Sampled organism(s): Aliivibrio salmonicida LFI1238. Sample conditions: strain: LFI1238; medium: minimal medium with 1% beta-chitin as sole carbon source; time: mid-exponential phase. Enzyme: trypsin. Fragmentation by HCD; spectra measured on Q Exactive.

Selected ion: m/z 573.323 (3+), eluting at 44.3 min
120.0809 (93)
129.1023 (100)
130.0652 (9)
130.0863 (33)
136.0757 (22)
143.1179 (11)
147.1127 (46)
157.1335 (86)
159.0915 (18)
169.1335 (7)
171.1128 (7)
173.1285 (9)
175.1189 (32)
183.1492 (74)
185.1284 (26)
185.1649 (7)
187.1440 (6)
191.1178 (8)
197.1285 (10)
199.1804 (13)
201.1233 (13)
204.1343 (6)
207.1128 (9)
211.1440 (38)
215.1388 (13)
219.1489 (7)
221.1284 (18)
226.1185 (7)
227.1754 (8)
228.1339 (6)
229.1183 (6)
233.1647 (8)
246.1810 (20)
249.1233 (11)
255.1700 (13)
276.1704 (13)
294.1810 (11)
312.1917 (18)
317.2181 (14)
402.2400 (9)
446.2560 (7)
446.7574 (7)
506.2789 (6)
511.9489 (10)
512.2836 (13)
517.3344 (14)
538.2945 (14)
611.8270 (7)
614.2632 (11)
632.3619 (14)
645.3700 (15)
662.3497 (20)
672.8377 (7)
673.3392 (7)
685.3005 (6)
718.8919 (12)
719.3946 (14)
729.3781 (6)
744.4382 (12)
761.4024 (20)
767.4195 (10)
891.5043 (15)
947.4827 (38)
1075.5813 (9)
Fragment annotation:
120.0809 → imm. F
129.1023 → y(1)-18
130.0863 → y(1)-17
143.1179 → internal-AV-28
147.1127 → y(1)
157.1335 → a(2)
159.0915 → imm. W
171.1128 → internal-AV
173.1285 → internal-SL-28
183.1492 → internal-LP-28
185.1284 → b(2)
187.1440 → internal-LT-28
197.1285 → internal-LT-18
201.1233 → internal-SL
211.1440 → internal-LP
215.1388 → internal-LT
221.1284 → internal-TF-28
246.1810 → y(2)
249.1233 → internal-TF
276.1704 → internal-FK
294.1810 → internal-PLT-18
312.1917 → internal-PLT
317.2181 → y(3)
511.9489 → y(13)^3
512.2836 → y(13)^3 13C
517.3344 → y(5)
538.2945 → y(9)^2
611.8270 → y(10)^2
632.3619 → y(6)
662.3497 → y(11)^2
718.8919 → y(12)^2
719.3946 → y(12)^2 13C
761.4024 → y(7)
767.4195 → y(13)^2
947.4827 → y(8)
1075.5813 → y(9)
Suggested sequence: ALPLTFKWEDSLAVK
Match probability: 0.99
Alternatives: nothing close
Mods: none; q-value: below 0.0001; Protein match: Alkanal monooxygenase (luxB, B6ESM4); Taxon: Aliivibrio salmonicida; Measured neutral mass: 1716.947 Da; Stretches of unproven order: A1-L2, S11-L12